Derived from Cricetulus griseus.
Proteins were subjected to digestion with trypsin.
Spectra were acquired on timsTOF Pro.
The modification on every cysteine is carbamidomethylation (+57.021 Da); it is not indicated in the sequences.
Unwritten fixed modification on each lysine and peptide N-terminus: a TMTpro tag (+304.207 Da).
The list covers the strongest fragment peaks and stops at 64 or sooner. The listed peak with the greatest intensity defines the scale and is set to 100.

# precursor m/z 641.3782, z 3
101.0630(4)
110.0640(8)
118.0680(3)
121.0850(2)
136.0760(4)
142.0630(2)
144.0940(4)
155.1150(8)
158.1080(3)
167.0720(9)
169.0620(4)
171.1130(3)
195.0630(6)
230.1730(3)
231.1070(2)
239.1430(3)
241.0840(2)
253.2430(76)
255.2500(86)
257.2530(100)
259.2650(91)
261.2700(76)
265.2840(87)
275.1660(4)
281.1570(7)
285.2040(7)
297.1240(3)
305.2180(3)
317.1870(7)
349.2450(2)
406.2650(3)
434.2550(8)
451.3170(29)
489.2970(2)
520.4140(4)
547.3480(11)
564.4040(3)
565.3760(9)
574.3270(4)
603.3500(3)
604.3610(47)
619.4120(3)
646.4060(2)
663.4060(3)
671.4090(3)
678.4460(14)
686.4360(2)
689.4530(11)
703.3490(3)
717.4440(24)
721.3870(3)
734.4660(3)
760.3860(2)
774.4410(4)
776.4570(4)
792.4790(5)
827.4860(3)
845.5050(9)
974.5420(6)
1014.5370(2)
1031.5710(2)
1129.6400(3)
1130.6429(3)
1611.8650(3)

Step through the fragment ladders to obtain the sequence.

The 3+ precursor ion, m/z 641.3782, has neutral mass 1921.113 Da.

y series, C-terminal residue first, counted from water plus a proton (19.018):
y1 451.3170: +432.2992 = K(+304.21)
y2 564.4040: +113.0870 = L/I
y3 678.4460: +114.0420 = N
y4 792.4790: +114.0330 = N
Last y ion to whole peptide (MH+): 1129.64 = an open gap

b series (read from the N-terminus; start 1.007, a proton):
b1 434.2550: +433.2477 = E with the terminal +304.21
b2 547.3480: +113.0930 = L/I
b3 604.3610: +57.0130 = G
b4 717.4440: +113.0830 = L/I
b5 845.5050: +128.0610 = Q
b6 974.5420: +129.0370 = E
b7 1031.5710: +57.0290 = G
b8 1130.6429: +99.0719 = V

The peptide comes out as ELGLQEGVNNLK, calculated mass 1921.113 Da. These steps cannot tell L from I.

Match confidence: confident, 99%
Annotated peaks: 451.3170 y1, 564.4040 y2, 678.4460 y3, 792.4790 y4, 603.3500 y8 2+, 434.2550 b1, 547.3480 b2, 604.3610 b3, 717.4440 b4, 845.5050 b5, 974.5420 b6, 1031.5710 b7, 1130.6429 b8, 827.4860 b5-H2O, 1014.5370 b7-NH3, 406.2650 a1, 689.4530 a4